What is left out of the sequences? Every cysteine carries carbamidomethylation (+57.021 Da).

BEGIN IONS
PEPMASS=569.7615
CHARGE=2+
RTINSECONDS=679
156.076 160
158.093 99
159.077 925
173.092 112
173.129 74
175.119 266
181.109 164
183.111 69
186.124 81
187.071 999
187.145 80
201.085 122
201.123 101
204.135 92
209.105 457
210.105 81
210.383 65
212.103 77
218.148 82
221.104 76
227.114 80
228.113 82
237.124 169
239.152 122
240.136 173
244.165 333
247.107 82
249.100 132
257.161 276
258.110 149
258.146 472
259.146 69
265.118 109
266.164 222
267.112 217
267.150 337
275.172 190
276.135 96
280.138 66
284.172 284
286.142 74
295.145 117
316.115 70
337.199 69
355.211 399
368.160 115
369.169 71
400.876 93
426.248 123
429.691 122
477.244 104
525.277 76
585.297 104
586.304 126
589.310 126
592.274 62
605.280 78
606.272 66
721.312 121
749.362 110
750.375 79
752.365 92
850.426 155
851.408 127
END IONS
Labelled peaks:
y2 +HK: 284.17
y3 +A: 355.21
y4 +A: 426.25
y5 +Y: 589.31
y6 +Y: 752.37
b2 +AD: 187.07
b3 +A: 258.11
y2-H2O: 266.16
y2-NH3: 267.15
y3-H2O: 337.20
a2: 159.08
AAH internal: 280.14
DAE internal: 316.12
Rank 1: ADAEYYAAHK (prob. 99%)
Modified residues: none
Formula: C51H71N13O17
Calculated mass: 1137.5091 Da
Share of listed intensity explained: 37%
Protein match: Erlin-1 (ERLIN1, O75477)
Location: 260-269
Measured neutral mass: 1137.508 Da
Order taken from the database: A1-D2, H9-K10

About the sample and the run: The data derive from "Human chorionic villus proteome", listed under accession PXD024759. The sample comes from Homo sapiens. Recorded for this sample: material: chorionic villus. Proteins were subjected to digestion with trypsin. These spectra were measured on Q Exactive.